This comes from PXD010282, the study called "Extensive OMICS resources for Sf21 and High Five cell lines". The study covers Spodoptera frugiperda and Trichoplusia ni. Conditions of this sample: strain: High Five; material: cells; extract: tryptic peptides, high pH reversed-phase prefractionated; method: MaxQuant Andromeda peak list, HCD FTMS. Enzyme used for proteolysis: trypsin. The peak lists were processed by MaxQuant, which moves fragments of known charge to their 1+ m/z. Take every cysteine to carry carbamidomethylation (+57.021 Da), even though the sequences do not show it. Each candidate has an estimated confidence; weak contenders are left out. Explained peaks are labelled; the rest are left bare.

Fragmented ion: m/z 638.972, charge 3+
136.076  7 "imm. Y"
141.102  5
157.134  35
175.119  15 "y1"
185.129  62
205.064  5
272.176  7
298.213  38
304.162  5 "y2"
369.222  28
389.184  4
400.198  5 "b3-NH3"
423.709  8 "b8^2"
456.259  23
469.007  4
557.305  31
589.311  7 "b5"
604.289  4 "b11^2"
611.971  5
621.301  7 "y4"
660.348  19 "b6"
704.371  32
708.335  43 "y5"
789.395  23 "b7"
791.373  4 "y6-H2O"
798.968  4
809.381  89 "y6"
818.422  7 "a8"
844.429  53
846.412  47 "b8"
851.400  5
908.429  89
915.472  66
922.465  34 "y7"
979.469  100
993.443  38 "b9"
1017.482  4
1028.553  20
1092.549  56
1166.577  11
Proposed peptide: RYPATAEGM(ox)ITSW(diox)VER
Reliability: 85%
Calculated mass: 1913.8942 Da; Intensity explained: 34%; Protein's organism: Trichoplusia ni